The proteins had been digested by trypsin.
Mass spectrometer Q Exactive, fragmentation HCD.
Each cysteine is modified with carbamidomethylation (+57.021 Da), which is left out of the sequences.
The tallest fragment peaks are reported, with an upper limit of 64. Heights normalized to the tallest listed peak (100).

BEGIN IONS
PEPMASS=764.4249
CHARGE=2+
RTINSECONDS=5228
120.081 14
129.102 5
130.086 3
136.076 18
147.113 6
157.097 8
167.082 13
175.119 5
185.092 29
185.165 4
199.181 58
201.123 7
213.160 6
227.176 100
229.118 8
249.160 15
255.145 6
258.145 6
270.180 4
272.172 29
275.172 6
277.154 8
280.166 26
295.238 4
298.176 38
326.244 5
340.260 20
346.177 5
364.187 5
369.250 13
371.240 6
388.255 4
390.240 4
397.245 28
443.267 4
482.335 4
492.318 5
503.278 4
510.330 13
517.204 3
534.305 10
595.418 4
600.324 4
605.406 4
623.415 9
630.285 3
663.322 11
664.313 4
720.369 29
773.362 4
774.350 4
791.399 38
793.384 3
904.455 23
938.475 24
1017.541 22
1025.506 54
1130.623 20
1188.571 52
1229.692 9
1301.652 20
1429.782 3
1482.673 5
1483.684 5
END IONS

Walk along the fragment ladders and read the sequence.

For the precursor at m/z 764.4249 in charge state 2+, the neutral mass is 1526.835 Da.

y ions in order from the C-terminus, measured from water plus a proton (19.018):
y1 175.119: +156.101 = R
y2 272.172: +97.053 = P
y3 371.240: +99.068 = V
y4 534.305: +163.065 = Y
y? 720.369: +186.064 = possibly W, or A + D, or E + G
y? 791.399: +71.030 = A
y? 938.475: +147.076 = F
y? 1025.506: +87.031 = S
y? 1188.571: +163.065 = Y
y? 1301.652: +113.081 = L/I
MH+ - last y ion: 226.19 = an unresolved gap

b series, N-terminal end first, starting from the mass of a proton (1.007):
b2 227.176: +226.169 = maybe L/I + L/I
b3 340.260: +113.084 = L/I

Combined: <226.169>LYSFA<186.064>YVPR. These steps give only the mass of each gap. L is written for L/I.

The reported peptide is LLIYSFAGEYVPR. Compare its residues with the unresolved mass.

- LL: calculated 226.168, observed 226.169
- GE: calculated 186.064, observed 186.064
The peptide's calculated mass is 1526.813 Da.

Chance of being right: 90%
Fragment assignments:
120.081 F immonium
136.076 Y immonium
175.119 y(1)
199.181 a(2)
227.176 b(2)
249.160 int(IY-CO)
255.145 y(2)-NH3
272.172 y(2)
277.154 int(IY)
340.260 b(3)
346.177 int(IYS-H2O)
364.187 int(IYS)
371.240 y(3)
390.240 int(LIY)
534.305 y(4)
720.369 y(6)
791.399 y(7)
938.475 y(8)
1025.506 y(9)
1188.571 y(10)
1301.652 y(11)